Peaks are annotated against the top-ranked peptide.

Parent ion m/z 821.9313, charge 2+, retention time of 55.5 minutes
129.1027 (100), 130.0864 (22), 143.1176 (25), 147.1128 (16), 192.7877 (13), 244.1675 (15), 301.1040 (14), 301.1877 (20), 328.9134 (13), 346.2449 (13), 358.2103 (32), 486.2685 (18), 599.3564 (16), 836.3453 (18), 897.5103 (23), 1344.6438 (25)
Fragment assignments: 147.11 (y1 +K), 244.17 (y2 +P), 301.19 (y3 +G), 358.21 (y4 +G), 486.27 (y5 +Q), 599.36 (y6 +L), 897.51 (y9 +ANL), 1344.64 (y13), 129.10 (y1-H2O), 130.09 (y1-NH3), 143.12 (a2)
Call: GIKDC(cam)TAANLLQGGPK - near certain
Calculated monoisotopic mass: 1641.8508 Da | Bond coverage: 8 of 15 | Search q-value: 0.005 | Order not fixed by the main ion series: G1-K3, D4-A7, A8-L10

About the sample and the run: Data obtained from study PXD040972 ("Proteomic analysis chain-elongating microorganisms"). Recorded for this sample: organism: Clostridium kluyveri-dominated enrichment culture; material: cell pellet; medium: mineral medium. Protein digestion was performed with trypsin. These are HCD spectra acquired on Q Exactive.